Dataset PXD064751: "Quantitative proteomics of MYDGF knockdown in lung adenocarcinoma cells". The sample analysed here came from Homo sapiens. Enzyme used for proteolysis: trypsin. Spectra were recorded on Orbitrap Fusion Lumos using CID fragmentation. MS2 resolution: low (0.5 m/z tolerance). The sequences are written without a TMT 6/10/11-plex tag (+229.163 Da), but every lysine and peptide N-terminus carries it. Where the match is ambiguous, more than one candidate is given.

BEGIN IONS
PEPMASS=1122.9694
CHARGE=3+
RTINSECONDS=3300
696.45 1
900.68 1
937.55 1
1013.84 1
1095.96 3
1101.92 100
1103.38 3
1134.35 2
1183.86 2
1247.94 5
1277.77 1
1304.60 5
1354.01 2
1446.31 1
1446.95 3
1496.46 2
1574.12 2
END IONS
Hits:
#1 M(+15.99)VGQVLGAVGALPEIFTELEISYFLLRR (90%)
Molecular formula: C153[13C]4H253N36[15N]O42S | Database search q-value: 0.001 | Protein's organism: Homo sapiens | Observed mass: 3365.886 Da | Residues whose order the peaks leave open: M1-V5, G7-V9, G10-R28
Marked peaks: 1304.60 is y23^2+; 1247.94 is y22^2+; 1134.35 is y19^2+